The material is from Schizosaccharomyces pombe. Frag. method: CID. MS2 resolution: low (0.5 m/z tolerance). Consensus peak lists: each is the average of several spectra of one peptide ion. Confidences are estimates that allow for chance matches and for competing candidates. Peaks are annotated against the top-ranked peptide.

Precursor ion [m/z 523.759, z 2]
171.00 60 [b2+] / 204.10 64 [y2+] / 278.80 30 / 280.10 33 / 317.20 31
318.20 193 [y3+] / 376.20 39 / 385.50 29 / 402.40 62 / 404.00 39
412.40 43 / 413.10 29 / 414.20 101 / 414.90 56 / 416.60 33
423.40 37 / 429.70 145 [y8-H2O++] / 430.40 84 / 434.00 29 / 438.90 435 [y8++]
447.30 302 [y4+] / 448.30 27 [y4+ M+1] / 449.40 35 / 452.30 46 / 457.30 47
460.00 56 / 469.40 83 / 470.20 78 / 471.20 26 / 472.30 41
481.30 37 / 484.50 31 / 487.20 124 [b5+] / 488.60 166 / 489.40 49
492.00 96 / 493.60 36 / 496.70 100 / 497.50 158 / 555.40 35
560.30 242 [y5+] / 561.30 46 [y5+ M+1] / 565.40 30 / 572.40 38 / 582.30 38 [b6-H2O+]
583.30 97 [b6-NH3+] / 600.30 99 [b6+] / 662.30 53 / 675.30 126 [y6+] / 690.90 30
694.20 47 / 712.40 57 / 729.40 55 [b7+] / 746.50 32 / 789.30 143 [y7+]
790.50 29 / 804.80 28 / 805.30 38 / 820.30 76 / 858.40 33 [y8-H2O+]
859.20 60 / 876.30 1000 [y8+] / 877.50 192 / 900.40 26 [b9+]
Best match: GISNDIENGK (confidence 99%)
Mods: none
Chemical formula: C42H71N13O18
Bonds covered: 8 of 9
From protein: Pre-mRNA-splicing factor cwf10 (cwf10, O94316)
Position in protein: 709-718
Residues the ladder does not order: G1-I2